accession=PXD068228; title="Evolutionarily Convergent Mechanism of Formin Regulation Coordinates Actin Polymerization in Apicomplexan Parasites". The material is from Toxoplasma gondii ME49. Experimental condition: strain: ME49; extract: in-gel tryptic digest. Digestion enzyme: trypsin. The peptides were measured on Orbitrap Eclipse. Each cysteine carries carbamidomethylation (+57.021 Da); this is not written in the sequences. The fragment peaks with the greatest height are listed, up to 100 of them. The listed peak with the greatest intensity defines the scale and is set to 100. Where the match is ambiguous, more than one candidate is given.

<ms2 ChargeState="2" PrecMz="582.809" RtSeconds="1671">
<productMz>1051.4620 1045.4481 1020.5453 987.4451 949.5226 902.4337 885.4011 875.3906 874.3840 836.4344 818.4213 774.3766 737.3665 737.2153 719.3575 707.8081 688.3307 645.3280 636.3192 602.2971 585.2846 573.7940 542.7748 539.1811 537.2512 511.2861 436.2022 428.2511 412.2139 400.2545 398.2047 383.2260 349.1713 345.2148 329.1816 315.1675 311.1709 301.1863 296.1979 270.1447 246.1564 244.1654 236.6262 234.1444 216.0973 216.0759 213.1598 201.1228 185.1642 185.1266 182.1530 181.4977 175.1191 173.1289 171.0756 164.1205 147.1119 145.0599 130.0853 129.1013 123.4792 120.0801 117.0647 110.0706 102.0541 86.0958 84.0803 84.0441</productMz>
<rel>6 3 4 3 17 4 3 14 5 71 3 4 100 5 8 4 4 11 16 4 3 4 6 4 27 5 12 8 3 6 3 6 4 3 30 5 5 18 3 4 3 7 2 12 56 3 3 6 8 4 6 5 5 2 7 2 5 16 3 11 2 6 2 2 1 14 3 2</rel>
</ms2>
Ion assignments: 147.1119 [y1 +K], 234.1444 [y2 +S], 349.1713 [y3 +D], 436.2022 [y4 +S], 537.2512 [y5 +T], 636.3192 [y6 +V], 737.3665 [y7 +T], 836.4344 [y8 +V], 949.5226 [y9 +L], 145.0599 [b2 +SG], 216.0973 [b3 +A], 329.1816 [b4 +L], 428.2511 [b5 +V], 129.1013 [y1-H2O], 130.0853 [y1-NH3], 719.3575 [y7-H2O], 818.4213 [y8-H2O], 311.1709 [b4-H2O], 511.2861 [b6-H2O], 117.0647 [a2], 301.1863 [a4], 400.2545 [a5], 173.1289 [int. VT-CO], 185.1266 [int. AL], 185.1642 [int. LV-CO], 201.1228 [int. VT], 213.1598 [int. LV], 84.0803 [imm K-NH3], 86.0958 [imm L/I]
Top hit: SGALVTVTSDSK 0.99
Formula: C48H85N13O20 | Monoisotopic mass: 1163.6034 Da | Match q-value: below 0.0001 | From protein: MaoC family domain-containing protein (TGME49_229140, A0A125YVZ4) | Organism: Toxoplasma gondii | Measured neutral mass: 1163.603 Da | Order taken from the database: S1-G2